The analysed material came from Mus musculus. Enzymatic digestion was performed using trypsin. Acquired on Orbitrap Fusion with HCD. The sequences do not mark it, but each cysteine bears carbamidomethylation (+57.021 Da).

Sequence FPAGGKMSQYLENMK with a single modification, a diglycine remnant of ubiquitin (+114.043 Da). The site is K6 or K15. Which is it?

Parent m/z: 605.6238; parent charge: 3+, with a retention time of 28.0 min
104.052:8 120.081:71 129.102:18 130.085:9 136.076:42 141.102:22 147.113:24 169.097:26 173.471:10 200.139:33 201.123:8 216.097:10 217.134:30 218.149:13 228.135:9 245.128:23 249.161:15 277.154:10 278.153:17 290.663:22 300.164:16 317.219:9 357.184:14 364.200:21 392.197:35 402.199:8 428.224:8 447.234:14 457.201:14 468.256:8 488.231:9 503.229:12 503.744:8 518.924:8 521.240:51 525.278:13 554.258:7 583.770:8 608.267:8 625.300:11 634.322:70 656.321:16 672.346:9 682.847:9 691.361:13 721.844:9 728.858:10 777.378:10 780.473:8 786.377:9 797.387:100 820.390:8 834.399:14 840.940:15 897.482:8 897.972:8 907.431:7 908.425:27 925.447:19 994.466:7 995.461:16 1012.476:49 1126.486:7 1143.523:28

Agreement with y4 at 521.240, y5 at 634.322 and y6 at 797.387 is found for K6 but not for K15. The site is K6, that is, FPAGGK[+114.0429]MSQYLENMK.

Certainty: 99%
Identified fragments: {"104.052": "imm M", "120.081": "imm F", "129.102": "y1-18", "130.085": "y1-17", "136.076": "imm Y", "141.102": "internal-PA-28", "147.113": "y1", "169.097": "internal-PA", "216.097": "internal-SQ", "217.134": "a2", "245.128": "b2", "249.161": "internal-YL-28", "277.154": "internal-YL", "278.153": "y2", "392.197": "y3", "402.199": "b7^2+", "428.224": "internal-AGGK[+114.0429]", "488.231": "internal-GGK[+114.0429]M", "503.229": "y4-18", "521.240": "y4", "525.278": "internal-PAGGK[+114.0429]", "634.322": "y5", "656.321": "internal-PAGGK[+114.0429]M", "672.346": "b6", "721.844": "y11^2+", "797.387": "y6", "834.399": "y14^2+", "907.431": "y7-18", "908.425": "y7-17", "925.447": "y7", "994.466": "y8-18", "1012.476": "y8", "1126.486": "y9-17", "1143.523": "y9"}